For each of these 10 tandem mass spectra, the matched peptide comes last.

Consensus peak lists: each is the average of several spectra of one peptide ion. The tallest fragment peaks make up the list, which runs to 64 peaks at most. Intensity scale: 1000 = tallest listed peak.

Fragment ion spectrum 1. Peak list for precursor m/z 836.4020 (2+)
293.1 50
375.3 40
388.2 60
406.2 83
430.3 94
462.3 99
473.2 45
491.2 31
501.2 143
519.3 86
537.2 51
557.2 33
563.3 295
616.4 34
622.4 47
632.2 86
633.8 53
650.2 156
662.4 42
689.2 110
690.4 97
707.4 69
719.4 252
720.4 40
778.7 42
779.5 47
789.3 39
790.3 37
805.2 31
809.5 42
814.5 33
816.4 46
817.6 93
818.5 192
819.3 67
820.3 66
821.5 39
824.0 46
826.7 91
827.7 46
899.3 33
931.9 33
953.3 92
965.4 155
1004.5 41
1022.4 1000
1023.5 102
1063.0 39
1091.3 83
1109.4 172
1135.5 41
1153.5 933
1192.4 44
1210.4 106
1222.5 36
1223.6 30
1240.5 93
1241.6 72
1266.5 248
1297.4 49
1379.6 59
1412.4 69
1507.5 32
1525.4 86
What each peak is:
ion	m/z
y10	1022.4
y11	1153.5
y5	563.3
y7	719.4
y12	1266.5
b10	1109.4
b5	650.2
y9	965.4
b4-H2O	501.2
b6-H2O	689.2
b11	1210.4
y10 isotope	1023.5
y4	462.3
b8	953.3
b5-H2O	632.2
b4	519.3
b14	1525.4
b3	406.2
b10-H2O	1091.3
b6	707.4
b13	1412.4
b3-H2O	388.2
y13	1379.6
y12²⁺	633.8
b2	293.1
b12	1297.4
a5	622.4
y8-H2O	816.4
b11-H2O	1192.4
y6	662.4
y10-H2O	1004.5
y11-H2O	1135.5
y7 isotope	720.4
y3	375.3
b14-H2O	1507.5
a4	491.2
Call: EYLIMGMDGVTSDLK
Conf.: 99%
Could also be: none in contention

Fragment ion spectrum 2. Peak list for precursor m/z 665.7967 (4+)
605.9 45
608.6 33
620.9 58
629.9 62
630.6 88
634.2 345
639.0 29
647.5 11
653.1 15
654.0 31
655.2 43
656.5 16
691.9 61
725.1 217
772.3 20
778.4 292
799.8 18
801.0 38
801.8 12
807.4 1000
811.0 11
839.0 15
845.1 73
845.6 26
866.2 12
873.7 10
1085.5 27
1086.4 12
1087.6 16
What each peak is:
ion	m/z
y20³⁺	807.4
y19³⁺	778.4
y12²⁺	725.1
Call: GAISC(+57.02)VNVHIC(+57.02)DSPFHC(+57.02)TTEEAR
Conf.: 90%
Could also be: none in contention

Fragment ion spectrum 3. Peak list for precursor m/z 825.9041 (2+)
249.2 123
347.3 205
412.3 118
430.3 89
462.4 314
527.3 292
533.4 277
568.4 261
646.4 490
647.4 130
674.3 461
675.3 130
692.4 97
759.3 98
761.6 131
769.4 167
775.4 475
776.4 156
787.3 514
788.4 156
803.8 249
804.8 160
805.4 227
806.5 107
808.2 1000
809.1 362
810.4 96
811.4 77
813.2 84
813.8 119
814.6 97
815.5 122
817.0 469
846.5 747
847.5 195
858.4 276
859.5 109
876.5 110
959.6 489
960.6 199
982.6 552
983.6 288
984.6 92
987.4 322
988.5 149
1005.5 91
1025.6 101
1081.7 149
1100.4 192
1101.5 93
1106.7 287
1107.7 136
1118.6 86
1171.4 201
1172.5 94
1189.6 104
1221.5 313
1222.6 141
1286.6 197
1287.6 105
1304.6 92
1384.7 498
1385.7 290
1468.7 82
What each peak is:
ion	m/z
y8	846.5
b6-H2O	787.3
y12	1384.7
y6	646.4
y9	959.6
y7	775.4
precursor-H2O²⁺	817.0
b5-H2O	674.3
b8-H2O	987.4
y4	462.4
y11	1221.5
b4-H2O	527.3
y12 isotope	1385.7
y10	1106.7
y5	533.4
b7-H2O	858.4
b6	805.4
y3	347.3
y9 isotope	960.6
b11-H2O	1286.6
y8 isotope	847.5
b6-H2O isotope	788.4
y7 isotope	776.4
b8-H2O isotope	988.5
y11 isotope	1222.6
y10 isotope	1107.7
y13²⁺	761.6
b5-H2O isotope	675.3
y6 isotope	647.4
b2-H2O	249.2
b3-H2O	412.3
b7	876.5
b7-H2O isotope	859.5
b6 isotope	806.5
b11-H2O isotope	1287.6
b10	1189.6
b5	692.4
b11	1304.6
b8	1005.5
b3	430.3
b9	1118.6
Call: EHYDFLAELADSLK
Conf.: 99%
Could also be: none in contention

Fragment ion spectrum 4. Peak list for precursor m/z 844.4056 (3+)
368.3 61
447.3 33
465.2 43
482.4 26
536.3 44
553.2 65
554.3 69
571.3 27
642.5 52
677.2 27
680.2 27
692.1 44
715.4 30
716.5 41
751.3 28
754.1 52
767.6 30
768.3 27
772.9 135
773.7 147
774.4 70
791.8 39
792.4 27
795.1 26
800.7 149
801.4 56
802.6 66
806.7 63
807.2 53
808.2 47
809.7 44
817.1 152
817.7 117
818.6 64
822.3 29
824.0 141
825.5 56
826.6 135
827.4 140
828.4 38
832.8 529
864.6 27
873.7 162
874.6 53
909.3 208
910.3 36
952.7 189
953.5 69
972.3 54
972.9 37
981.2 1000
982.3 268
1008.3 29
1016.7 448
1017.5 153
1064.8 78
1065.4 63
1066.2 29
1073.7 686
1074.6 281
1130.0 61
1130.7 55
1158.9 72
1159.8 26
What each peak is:
ion	m/z
y19²⁺	981.2
y21²⁺	1073.7
y20²⁺	1016.7
y17²⁺	909.3
y18²⁺	952.7
y16²⁺	873.7
y15²⁺	817.1
y14²⁺	773.7
y23³⁺	772.9
b7-NH3	554.3
y22²⁺	1130.0
y5	447.3
b9	715.4
b7	571.3
y7	677.2
Call: GGTGLNAGSALSYVHANHFTEAGGSR
Conf.: 99%
Could also be: none in contention

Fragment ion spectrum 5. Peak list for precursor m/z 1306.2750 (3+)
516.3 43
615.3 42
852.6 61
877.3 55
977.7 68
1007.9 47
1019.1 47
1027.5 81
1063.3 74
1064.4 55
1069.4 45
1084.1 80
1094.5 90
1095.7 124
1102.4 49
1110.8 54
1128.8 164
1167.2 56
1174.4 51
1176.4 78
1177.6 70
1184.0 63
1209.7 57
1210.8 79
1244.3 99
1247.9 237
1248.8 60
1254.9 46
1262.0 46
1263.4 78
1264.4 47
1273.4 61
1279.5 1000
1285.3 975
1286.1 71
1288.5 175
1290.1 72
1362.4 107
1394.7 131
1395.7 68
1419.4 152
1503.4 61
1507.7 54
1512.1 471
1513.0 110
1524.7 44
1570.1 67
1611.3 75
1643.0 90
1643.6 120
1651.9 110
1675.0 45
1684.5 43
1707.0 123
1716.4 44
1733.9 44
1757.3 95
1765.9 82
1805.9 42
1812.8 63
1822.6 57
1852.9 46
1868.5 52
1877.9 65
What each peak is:
ion	m/z
y26²⁺	1512.1
y22²⁺	1247.9
y29³⁺	1128.8
y12	1394.7
b29-H2O²⁺	1707.0
y24²⁺	1362.4
y9	1094.5
y28²⁺	1643.0
y15	1765.9
y18²⁺	1027.5
b9-H2O	1176.4
y32³⁺	1263.4
b8-H2O	1063.3
b9-H2O isotope	1177.6
y12 isotope	1395.7
y17²⁺	977.7
y7	852.6
y10	1209.7
b7-H2O	877.3
b8-H2O isotope	1064.4
y13	1507.7
b21²⁺	1262.0
y16	1852.9
b5-H2O	615.3
Call: EC(+57.02)EDVM(+15.99)DWINDKEAIVTSEELGQDLEHVEVLQK
Conf.: 90%
Could also be: none in contention

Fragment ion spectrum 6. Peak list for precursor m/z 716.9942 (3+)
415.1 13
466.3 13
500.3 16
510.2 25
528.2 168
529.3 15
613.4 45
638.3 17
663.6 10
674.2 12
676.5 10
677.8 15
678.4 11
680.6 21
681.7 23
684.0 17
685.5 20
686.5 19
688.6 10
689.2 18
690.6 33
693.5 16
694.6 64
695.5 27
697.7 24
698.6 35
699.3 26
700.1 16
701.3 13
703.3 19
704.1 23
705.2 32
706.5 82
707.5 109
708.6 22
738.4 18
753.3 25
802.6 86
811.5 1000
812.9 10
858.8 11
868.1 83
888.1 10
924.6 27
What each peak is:
ion	m/z
y15²⁺	811.5
b5	528.2
y15-H2O²⁺	802.6
y16²⁺	868.1
y13²⁺	706.5
y11²⁺	613.4
y7	753.3
b5-H2O	510.2
b5 isotope	529.3
Call: ADDLLPLGEDQTQDGDFGSR
Conf.: 90%
Could also be: none in contention

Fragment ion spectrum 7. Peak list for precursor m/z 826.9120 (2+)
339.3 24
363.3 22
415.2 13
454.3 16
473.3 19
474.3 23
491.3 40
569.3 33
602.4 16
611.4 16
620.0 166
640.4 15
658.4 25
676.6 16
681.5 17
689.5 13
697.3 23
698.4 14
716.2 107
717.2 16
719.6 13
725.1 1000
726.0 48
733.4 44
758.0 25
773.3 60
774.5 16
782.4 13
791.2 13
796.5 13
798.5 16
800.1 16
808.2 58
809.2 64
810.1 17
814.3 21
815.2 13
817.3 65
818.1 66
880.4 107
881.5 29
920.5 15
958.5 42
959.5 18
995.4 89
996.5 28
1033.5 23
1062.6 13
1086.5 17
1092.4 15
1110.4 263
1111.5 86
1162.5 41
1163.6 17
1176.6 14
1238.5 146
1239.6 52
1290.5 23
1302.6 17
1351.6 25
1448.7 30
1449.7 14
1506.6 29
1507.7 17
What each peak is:
ion	m/z
y12²⁺	725.1
y9	1110.4
y10²⁺	620.0
y10	1238.5
y7	880.4
y8	995.4
y9 isotope	1111.5
b7	773.3
y10 isotope	1239.6
y6	733.4
b10	1162.5
y4	491.3
y12	1448.7
y7 isotope	881.5
b13	1506.6
y8 isotope	996.5
y11	1351.6
b6	658.4
b9	1033.5
b11	1290.5
y3	363.3
b10 isotope	1163.6
b13 isotope	1507.7
y12 isotope	1449.7
Call: GFPIKDDFLEQSEK
Conf.: 99%
Could also be: none in contention

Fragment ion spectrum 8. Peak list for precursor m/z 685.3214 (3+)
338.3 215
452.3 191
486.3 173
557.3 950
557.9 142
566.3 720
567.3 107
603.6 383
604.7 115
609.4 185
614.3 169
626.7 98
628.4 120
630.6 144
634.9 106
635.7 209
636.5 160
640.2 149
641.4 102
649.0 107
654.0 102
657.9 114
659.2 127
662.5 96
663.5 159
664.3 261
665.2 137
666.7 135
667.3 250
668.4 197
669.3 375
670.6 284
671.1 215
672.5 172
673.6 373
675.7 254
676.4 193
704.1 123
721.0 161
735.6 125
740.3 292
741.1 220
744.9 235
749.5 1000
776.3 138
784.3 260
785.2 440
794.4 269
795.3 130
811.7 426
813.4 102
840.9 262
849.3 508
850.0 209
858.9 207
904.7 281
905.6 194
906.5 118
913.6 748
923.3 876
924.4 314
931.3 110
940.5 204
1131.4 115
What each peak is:
ion	m/z
y13²⁺	749.5
b5	557.3
y7	923.3
y16²⁺	913.6
y4	566.3
y15²⁺	849.3
y14²⁺	785.2
y7 isotope	924.4
y6	794.4
b8	784.3
b14²⁺	744.9
y2	338.3
b16²⁺	858.9
b17²⁺	940.5
y3	452.3
b4	486.3
b6	614.3
y12²⁺	721.0
y6 isotope	795.3
y4 isotope	567.3
Call: DIQEAGGIM(+15.99)TVEDLNNYR
Conf.: 99%
Could also be: none in contention

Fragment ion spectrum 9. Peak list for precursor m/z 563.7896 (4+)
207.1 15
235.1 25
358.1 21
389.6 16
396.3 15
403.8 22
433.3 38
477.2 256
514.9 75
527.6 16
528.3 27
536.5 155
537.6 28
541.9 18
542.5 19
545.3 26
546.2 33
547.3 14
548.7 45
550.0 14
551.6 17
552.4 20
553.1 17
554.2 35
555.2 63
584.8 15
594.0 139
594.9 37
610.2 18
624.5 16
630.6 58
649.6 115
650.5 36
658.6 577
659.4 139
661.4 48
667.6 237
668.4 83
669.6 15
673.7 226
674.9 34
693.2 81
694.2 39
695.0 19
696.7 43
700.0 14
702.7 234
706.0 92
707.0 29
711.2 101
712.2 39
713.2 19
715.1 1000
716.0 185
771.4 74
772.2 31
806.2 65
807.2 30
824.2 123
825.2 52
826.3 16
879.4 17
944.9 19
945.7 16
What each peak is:
ion	m/z
y12²⁺	715.1
y11²⁺	658.6
b4-H2O or y12³⁺	477.2
y18³⁺ or b18³⁺	702.7
y17³⁺	673.7
y9²⁺	536.5
y10²⁺	594.0
b7	824.2
y11-H2O²⁺	649.6
b6	711.2
y12-H2O²⁺	706.0
b6-H2O	693.2
y13²⁺	771.4
b7 isotope	825.2
b6-H2O isotope	694.2
b6 isotope	712.2
b2	235.1
Call: FSEMDTLLEDPVTKEEIKK
Conf.: 99%
Could also be: none in contention

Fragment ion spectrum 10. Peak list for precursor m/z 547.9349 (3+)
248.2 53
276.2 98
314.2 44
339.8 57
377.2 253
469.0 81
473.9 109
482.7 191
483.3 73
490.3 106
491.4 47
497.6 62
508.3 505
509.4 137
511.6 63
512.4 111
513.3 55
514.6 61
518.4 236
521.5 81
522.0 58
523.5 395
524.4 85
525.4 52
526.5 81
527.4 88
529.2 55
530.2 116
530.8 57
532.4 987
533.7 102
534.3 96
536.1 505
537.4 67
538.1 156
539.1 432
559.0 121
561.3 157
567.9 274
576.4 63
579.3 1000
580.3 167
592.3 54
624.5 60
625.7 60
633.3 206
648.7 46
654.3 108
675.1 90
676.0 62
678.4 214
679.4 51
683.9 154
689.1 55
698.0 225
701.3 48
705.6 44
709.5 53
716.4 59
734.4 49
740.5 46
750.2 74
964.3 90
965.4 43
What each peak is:
ion	m/z
y5	579.3
b10²⁺	532.4
y4	508.3
b10-H2O²⁺	523.5
b11²⁺	567.9
y3	377.2
y6	678.4
b12²⁺	633.3
b9²⁺	482.7
y5 isotope	580.3
y5-H2O	561.3
b13²⁺	683.9
y4 isotope	509.4
b11-H2O²⁺	559.0
b9-H2O²⁺	473.9
y4-H2O	490.3
y2	276.2
b9	964.3
y6²⁺	339.8
b5	592.3
y6 isotope	679.4
b14²⁺	734.4
y4-H2O isotope	491.4
b3	314.2
b9 isotope	965.4
Call: ANKYDGSDLVAMTTR
Conf.: 99%
Could also be: none in contention

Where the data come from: The sample comes from Rattus norvegicus. Fragmentation = CID. Fragments were measured at unit resolution, so match them within 0.5 m/z.